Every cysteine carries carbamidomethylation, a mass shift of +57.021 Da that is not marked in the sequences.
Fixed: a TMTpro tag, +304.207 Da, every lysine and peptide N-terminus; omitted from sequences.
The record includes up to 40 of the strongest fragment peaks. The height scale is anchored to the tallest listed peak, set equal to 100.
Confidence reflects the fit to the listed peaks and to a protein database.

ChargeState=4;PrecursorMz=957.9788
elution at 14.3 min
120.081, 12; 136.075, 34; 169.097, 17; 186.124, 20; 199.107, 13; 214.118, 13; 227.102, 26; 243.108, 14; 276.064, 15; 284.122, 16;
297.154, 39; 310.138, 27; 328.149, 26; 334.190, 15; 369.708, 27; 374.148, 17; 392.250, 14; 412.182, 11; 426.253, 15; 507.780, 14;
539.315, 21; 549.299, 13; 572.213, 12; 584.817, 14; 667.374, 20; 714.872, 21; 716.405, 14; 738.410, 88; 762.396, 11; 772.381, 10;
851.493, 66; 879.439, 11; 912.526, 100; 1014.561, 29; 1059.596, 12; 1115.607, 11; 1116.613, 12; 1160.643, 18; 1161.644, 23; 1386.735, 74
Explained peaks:
120.08  F immonium
136.08  Y immonium
169.10  internal PA
186.12  internal VN-CO
199.11  internal PE-CO
214.12  internal VN
227.10  internal PE
243.11  internal NQ
276.06  internal CD
284.12  internal DPA
297.15  internal PAQ
310.14  internal PET-H2O
328.15  internal PET
374.15  internal NQM
392.25  b(1)
412.18  internal DPAQ
539.32  b(2)
667.37  b(3)
716.41  y(7)
738.41  b(4)
851.49  b(5)
912.53  y(9)
1014.56  b(6)
1059.60  y(10)
1115.61  b(7)
1116.61  b(7) iso1
1160.64  y(11)
1161.64  y(11) iso1
1386.74  y(13)
First choice: SFQALYTANQMVNVCDPAQPETFPVAQALASR
Reliability: high, 90%
Elemental formula: C162[13C]7H263N43[15N]2O52S2; Matched intensity: 83%; Bonds covered: 12 of 31; Protein's organism: Homo sapiens

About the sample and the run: The sample is from Homo sapiens. Digestion was done with trypsin. The measurements used Orbitrap Astral as the mass spectrometer and HCD for fragmentation.